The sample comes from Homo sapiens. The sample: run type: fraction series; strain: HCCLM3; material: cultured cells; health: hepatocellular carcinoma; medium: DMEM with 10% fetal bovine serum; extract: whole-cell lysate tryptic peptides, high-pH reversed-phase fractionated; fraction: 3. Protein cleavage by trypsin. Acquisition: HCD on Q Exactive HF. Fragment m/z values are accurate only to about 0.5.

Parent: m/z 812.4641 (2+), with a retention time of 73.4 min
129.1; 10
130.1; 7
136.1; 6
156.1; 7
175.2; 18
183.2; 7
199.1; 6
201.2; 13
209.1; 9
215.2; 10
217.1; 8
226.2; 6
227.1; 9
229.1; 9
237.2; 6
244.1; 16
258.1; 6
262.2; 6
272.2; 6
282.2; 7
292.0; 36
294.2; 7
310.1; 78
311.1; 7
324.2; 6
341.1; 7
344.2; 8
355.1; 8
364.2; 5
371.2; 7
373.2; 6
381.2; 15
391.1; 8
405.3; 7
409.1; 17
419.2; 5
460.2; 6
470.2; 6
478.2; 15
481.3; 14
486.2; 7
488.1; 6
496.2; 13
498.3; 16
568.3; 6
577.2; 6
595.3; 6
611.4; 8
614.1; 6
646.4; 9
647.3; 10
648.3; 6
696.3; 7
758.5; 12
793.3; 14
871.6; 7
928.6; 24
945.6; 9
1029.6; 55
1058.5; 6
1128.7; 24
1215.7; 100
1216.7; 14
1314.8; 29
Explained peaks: y1 (175.2); y4 (498.3); y5 (611.4); y6 (758.5); y7 (871.6); y8 (928.6); y9 (1029.6); y10 (1128.7); y11 (1215.7); y12 (1314.8); b3 (310.1); b4 (409.1); b5 (496.2); b6 (595.3); b7 (696.3); y4-NH3 (481.3); b3-H2O (292.0); b4-H2O (391.1); b5-H2O (478.2); b6-H2O (577.2); a3 (282.2); a4 (381.2); y11 isotope (1216.7)
Putative IDs:
1) GDHVSVTGIFLPILR (confidence 99%)
PTMs: none; Error: -0.5 ppm; Share of listed intensity explained: 63%; Taxon: Homo sapiens; Measured neutral mass: 1622.914 Da; Specificity: one end was not made by the enzyme; Order taken from the database: G1-H3, P12-L14